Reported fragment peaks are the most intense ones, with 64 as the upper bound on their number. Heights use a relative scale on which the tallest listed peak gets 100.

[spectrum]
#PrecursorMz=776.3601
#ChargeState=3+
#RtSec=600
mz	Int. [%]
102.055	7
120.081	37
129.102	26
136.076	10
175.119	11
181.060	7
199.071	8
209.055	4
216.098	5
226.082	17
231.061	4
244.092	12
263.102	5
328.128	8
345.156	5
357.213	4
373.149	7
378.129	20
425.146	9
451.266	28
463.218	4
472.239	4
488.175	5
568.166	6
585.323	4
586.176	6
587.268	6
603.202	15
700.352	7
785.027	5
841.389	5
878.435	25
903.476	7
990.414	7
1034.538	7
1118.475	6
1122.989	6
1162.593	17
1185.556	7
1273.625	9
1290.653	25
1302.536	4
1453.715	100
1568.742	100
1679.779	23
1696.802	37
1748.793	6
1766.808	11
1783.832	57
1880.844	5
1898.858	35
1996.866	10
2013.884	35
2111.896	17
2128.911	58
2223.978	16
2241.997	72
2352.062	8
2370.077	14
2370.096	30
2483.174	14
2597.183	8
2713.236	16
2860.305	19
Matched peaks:
102.055	Imm-E
120.081	Imm-F
129.102	y1-18
136.076	Imm-Y
903.476	y8
990.414	b9
1898.858	y17-18
Putative peptide: SHVSYETEGFESASLDAELQK
Estimated confidence: tentative
Other possibilities: nothing close

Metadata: Conditions of this sample: material: cells. enzyme=trypsin. Instrument for these spectra: Orbitrap Fusion Lumos.